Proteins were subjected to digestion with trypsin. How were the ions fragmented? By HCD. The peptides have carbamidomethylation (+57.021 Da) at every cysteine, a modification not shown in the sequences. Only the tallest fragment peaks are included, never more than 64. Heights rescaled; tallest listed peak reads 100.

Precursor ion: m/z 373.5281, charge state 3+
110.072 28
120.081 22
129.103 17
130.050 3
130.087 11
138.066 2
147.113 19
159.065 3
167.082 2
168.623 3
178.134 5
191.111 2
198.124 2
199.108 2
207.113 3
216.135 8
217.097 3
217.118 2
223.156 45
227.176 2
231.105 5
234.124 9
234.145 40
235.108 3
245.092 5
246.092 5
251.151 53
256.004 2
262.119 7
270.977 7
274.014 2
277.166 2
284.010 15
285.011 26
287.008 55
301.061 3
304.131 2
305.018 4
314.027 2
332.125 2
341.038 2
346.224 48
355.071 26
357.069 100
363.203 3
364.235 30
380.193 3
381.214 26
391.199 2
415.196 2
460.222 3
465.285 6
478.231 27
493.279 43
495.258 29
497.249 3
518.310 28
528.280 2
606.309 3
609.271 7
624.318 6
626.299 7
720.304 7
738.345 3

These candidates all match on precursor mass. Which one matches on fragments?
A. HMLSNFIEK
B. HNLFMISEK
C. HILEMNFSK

The answer is C, HILEMNFSK. Matches among the b and y ions: 1 for A, 1 for B and 10 for C.

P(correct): 99%
Matched peaks:
m/z 110.072: immonium H
m/z 120.081: immonium F
m/z 129.103: y1-H2O
m/z 130.087: y1-NH3
m/z 147.113: y1
m/z 191.111: y3²⁺
m/z 207.113: FS-CO internal
m/z 216.135: y2-H2O
m/z 217.097: FS-H2O internal
m/z 217.118: y2-NH3
m/z 223.156: a2
m/z 227.176: IL internal
m/z 234.124: NF-CO internal
m/z 234.145: y2
m/z 235.108: FS internal
m/z 246.092: MN internal
m/z 251.151: b2
m/z 262.119: NF internal
m/z 346.224: b3-H2O
m/z 363.203: y3-H2O
m/z 364.235: b3
m/z 381.214: y3
m/z 465.285: a4
m/z 478.231: y4-NH3
m/z 493.279: b4
m/z 495.258: y4
m/z 606.309: b5-H2O
m/z 609.271: y5-NH3
m/z 624.318: b5
m/z 626.299: y5